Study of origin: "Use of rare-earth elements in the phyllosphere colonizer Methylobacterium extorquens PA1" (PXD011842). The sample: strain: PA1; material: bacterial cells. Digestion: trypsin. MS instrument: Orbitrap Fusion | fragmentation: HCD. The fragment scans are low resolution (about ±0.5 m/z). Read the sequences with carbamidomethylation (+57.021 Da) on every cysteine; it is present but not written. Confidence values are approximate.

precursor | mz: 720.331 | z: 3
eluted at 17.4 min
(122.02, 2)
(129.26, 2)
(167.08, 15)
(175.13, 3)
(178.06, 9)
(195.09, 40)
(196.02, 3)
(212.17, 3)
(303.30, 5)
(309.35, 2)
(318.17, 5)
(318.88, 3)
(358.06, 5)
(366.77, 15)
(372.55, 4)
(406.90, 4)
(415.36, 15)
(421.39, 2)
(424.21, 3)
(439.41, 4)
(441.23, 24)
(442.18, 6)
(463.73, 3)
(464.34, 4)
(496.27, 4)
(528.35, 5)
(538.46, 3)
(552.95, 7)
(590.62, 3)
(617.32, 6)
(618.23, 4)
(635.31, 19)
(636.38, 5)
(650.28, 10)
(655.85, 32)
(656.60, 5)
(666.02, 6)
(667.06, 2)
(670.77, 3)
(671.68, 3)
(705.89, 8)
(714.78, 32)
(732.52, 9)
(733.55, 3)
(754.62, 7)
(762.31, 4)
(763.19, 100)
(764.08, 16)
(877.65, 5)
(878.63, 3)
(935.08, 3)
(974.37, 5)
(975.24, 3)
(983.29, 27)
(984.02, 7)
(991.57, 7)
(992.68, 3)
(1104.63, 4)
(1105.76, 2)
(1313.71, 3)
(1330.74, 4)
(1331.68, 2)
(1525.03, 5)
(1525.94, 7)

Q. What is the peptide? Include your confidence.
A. GHPNNDPPPELNDENSEKR
Confidence in the match: firm

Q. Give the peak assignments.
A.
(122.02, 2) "n/a"
(129.26, 2) "n/a"
(167.08, 15) "a2"
(175.13, 3) "y1"
(178.06, 9) "b2-NH3"
(195.09, 40) "b2"
(196.02, 3) "n/a"
(212.17, 3) "n/a"
(303.30, 5) "y2"
(309.35, 2) "n/a"
(318.17, 5) "b6++"
(318.88, 3) "n/a"
(358.06, 5) "n/a"
(366.77, 15) "b7++"
(372.55, 4) "n/a"
(406.90, 4) "n/a"
(415.36, 15) "b8++ or y3-NH3"
(421.39, 2) "n/a"
(424.21, 3) "n/a"
(439.41, 4) "y7++"
(441.23, 24) "n/a"
(442.18, 6) "n/a"
(463.73, 3) "b9++"
(464.34, 4) "n/a"
(496.27, 4) "y8++"
(528.35, 5) "b10++"
(538.46, 3) "n/a"
(552.95, 7) "y9++"
(590.62, 3) "n/a"
(617.32, 6) "n/a"
(618.23, 4) "n/a"
(635.31, 19) "b6"
(636.38, 5) "b6 isotope"
(650.28, 10) "n/a"
(655.85, 32) "y17+++"
(656.60, 5) "n/a"
(666.02, 6) "y11++"
(667.06, 2) "n/a"
(670.77, 3) "n/a"
(671.68, 3) "n/a"
(705.89, 8) "n/a"
(714.78, 32) "n/a"
(732.52, 9) "b7"
(733.55, 3) "b7 isotope"
(754.62, 7) "n/a"
(762.31, 4) "y6"
(763.19, 100) "y13++"
(764.08, 16) "n/a"
(877.65, 5) "n/a"
(878.63, 3) "n/a"
(935.08, 3) "n/a"
(974.37, 5) "n/a"
(975.24, 3) "n/a"
(983.29, 27) "y17++"
(984.02, 7) "n/a"
(991.57, 7) "y8"
(992.68, 3) "y8 isotope"
(1104.63, 4) "y9"
(1105.76, 2) "y9 isotope"
(1313.71, 3) "y11-NH3"
(1330.74, 4) "y11"
(1331.68, 2) "y11 isotope"
(1525.03, 5) "n/a"
(1525.94, 7) "n/a"

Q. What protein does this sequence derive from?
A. SRPBCC family protein (KEC54_10410, A0AAX3WMX6), residues 145 to 163; number of other genes with the same peptide: 2.

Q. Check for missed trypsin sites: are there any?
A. Yes; the enzyme missed 1, after K18.

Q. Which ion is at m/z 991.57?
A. Assignment for m/z 991.57: y8, i.e. the last 8 residues (NDENSEKR), charge 1+.